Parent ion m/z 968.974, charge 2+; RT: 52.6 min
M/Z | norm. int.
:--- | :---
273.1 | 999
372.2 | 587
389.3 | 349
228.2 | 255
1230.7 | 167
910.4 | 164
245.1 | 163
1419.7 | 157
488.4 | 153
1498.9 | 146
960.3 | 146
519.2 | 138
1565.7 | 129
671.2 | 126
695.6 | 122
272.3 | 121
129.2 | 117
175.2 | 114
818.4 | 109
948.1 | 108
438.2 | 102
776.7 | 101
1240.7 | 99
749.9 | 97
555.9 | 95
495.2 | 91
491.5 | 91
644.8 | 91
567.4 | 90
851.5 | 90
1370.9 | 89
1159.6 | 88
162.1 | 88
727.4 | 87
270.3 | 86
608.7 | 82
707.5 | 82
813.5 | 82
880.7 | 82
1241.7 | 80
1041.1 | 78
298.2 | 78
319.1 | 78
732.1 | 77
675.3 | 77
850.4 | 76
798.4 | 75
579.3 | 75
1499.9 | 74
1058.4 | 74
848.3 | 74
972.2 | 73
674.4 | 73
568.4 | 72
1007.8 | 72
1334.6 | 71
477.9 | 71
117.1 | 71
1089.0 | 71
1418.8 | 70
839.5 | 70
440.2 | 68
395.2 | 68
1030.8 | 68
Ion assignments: 175.2 y1 +R, 389.3 y3 +TI, 488.4 y4 +V, 1159.6 y10, 1230.7 y11 +A, 1418.8 y13 +ST, 1565.7 y14 +F, 273.1 b2 +[+57.0215]-SQ, 372.2 b3 +V, 519.2 b4 +F, 707.5 b6 +ST, 270.3 y2-18, 117.1 a1, 245.1 a2
Leading candidate: [+57.0215]-SQVFSTAEDNQNAVTIR, favoured

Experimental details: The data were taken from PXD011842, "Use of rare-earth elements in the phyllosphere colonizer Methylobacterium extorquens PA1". Sample from Methylorubrum extorquens PA1. The sample: strain: PA1; material: bacterial cells. Digestion protease: trypsin. Fragmentation: HCD; instrument: Orbitrap Fusion. Low-resolution MS/MS; allow 0.5 m/z on fragment masses.